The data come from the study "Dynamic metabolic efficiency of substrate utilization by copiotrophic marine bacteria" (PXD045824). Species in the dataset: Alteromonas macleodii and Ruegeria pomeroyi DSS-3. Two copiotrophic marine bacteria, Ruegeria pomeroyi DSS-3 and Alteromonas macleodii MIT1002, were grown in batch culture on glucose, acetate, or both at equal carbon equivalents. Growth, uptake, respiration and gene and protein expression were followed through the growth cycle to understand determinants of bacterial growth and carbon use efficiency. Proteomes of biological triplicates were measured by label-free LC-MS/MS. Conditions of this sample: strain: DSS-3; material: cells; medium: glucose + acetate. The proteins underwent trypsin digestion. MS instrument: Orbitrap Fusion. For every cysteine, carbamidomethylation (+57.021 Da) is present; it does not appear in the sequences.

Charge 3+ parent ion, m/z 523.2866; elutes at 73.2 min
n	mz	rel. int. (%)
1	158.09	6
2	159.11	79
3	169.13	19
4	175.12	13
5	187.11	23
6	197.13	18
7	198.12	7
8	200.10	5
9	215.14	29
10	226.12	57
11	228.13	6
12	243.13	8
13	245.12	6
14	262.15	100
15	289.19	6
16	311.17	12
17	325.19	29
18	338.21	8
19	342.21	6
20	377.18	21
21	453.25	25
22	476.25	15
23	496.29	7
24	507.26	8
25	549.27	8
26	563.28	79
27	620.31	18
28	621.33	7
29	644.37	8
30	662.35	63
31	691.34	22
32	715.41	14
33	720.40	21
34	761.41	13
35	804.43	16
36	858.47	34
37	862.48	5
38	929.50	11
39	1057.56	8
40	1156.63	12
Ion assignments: y1-NH3 158.09, a2 159.11, internal-VP-CO 169.13, y1 175.12, b2 187.11, internal-VP 197.13, internal-PQ-CO 198.12, internal-QA 200.10, internal-PQ 226.12, internal-QV 228.13, y2-NH3 245.12, y2 262.15, internal-VPQ 325.19, y3 377.18, internal-PQVQ 453.25, y4 476.25, y5 563.28, b6-H2O 621.33, y6 662.35, y7 761.41, y8 858.47, y9 929.50, y10 1057.56, y11 1156.63
Possible identities:
* SVPQVQAPVVSVDSR - 99%
Modified residues: none
Theoretical neutral mass: 1566.8366 Da
Matched intensity: 77%
Source protein: Ribonuclease E (rne, Q5LS75)
Organism: Ruegeria pomeroyi
Residues the ladder does not order: S1-V2, P3-Q4
Probable second peptide in the scan: EILAAMEAAK (2+, m/z 523.78): b2 243.13, y3 289.19, y5 549.27, y6 620.31, y7 691.34, y8 804.43